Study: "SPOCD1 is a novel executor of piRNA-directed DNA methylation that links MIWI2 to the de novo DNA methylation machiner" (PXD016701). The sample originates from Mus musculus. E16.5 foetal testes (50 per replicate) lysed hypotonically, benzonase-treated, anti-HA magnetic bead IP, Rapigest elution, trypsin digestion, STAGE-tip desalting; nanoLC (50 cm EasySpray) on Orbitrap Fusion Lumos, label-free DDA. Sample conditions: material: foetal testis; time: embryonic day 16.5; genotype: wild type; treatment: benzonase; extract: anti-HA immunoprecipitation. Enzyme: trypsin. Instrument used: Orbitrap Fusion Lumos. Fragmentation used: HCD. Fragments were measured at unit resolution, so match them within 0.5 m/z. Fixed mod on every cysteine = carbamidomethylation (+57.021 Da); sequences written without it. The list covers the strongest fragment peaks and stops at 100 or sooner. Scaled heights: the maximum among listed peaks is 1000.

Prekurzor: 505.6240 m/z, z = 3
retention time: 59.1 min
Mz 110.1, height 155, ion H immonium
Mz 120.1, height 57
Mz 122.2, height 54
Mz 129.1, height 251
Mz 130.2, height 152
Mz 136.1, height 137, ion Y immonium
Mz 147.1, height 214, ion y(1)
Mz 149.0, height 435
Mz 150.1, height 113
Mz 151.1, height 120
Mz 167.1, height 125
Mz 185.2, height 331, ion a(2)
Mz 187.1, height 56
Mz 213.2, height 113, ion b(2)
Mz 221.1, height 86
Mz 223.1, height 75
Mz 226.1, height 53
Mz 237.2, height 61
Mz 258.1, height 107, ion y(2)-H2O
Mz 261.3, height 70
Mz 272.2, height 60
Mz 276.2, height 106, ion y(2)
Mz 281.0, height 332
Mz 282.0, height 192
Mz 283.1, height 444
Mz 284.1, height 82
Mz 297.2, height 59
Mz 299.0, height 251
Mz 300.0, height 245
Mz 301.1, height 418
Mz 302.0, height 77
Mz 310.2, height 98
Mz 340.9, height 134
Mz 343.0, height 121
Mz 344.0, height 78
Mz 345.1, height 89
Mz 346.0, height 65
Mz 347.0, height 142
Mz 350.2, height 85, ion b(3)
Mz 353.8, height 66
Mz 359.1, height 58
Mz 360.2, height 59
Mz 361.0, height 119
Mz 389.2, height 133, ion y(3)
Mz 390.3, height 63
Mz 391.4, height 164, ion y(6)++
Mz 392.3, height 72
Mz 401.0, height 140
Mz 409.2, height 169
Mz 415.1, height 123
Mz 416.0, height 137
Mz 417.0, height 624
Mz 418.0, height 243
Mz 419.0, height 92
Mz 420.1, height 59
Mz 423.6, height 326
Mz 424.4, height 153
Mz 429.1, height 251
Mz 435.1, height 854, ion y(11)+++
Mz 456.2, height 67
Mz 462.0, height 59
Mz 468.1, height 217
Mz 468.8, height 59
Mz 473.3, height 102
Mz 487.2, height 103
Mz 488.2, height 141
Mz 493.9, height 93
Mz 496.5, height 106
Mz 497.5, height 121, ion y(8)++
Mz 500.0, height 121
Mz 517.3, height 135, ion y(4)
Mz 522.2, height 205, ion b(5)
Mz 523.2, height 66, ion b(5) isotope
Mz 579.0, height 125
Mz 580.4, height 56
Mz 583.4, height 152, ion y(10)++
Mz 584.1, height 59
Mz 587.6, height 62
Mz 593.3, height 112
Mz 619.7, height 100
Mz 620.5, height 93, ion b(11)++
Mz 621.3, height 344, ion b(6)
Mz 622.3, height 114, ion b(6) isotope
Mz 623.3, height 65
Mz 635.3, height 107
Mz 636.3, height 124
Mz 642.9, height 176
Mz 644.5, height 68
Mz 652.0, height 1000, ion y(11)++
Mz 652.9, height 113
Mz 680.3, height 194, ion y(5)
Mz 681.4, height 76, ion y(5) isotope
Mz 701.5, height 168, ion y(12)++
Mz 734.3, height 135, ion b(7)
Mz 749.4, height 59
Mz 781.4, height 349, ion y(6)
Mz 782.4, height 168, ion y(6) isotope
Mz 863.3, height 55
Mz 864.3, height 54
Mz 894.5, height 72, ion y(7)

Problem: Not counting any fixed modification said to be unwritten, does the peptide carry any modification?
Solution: The answer is no.

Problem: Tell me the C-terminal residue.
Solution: Lysine, i.e. K.

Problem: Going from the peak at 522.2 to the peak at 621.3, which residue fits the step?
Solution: The interval measures 99.1 and matches valine (V), residue mass 99.1.

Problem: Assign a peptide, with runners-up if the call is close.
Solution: IVHGDVLTYKIEK
Match confidence: 99%

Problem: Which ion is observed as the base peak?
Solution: That's y(11)++ at m/z 652.0, in other words the last 11 residues (HGDVLTYKIEK), charge 2+.

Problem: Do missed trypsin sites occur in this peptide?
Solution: Count: 1. Location: after K10.